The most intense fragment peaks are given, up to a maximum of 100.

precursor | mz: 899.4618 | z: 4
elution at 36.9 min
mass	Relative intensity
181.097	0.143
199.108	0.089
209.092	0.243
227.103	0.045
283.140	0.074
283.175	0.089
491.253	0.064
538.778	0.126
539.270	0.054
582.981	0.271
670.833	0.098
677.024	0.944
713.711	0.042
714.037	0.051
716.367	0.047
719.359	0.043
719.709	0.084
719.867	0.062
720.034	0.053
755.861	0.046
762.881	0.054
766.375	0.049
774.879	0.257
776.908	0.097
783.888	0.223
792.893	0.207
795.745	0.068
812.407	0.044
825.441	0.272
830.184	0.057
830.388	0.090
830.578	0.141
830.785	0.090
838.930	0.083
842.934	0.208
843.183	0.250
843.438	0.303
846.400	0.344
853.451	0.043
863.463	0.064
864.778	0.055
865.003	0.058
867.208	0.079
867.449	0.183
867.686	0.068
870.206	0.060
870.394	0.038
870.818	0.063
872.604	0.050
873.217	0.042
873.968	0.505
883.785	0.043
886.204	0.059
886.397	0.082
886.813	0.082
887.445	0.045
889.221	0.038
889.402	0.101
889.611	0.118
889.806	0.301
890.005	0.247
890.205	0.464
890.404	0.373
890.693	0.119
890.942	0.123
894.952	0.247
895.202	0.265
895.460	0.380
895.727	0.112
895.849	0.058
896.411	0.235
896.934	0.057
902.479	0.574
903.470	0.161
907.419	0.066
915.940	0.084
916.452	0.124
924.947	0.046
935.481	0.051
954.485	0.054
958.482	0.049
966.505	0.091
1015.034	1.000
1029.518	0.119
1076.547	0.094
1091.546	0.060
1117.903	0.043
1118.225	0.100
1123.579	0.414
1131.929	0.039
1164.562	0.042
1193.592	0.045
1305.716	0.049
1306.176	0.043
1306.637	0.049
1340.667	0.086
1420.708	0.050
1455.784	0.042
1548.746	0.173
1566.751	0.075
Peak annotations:
1076.547,y11
538.778,y11^2+
1455.784,y15
776.908,y16^2+
825.441,y17^2+
873.968,y18^2+
582.981,y18^3+
902.479,y19^2+
966.505,y20^2+
1015.034,y21^2+
677.024,y21^3+
719.709,y22^3+
795.745,y25^3+
935.481,y29^3+
954.485,y30^3+
1029.518,y32^3+
1123.579,y35^3+
842.934,y35^4+
227.103,b2
1566.751,b16
783.888,b16^2+
924.947,b19^2+
209.092,b2-H2O
716.367,b7-H2O
1193.592,b12-NH3
1420.708,b15-H2O
1548.746,b16-H2O
774.879,b16-H2O^2+
887.445,b18-H2O^2+
915.940,b19-H2O^2+
199.108,a2
894.952,p-H2O^4+
895.202,p-NH3^4+
283.140,internal PQG
283.175,internal PGK
843.183,y35^4+ iso1
843.438,y35^4+ iso2
895.460,p-NH3^4+ iso1
Peptide candidates:
- (+42.01)-SPPGKPQGPPPQGGNQPQGPPPPPGKPQGPPPQGGNK | highly likely, 90%
Mass error: +1.5 ppm
Intensity explained: 57%
Cleavages seen: 14 of 36
Precursor neutral mass: 3593.818 Da
Residues whose order the peaks leave open: S1-P2, P3-K5, P6-Q7, P9-Q12, G13-N15, P23-K26, P27-K37

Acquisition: organism=Homo sapiens. The experiment used HCD for fragmentation.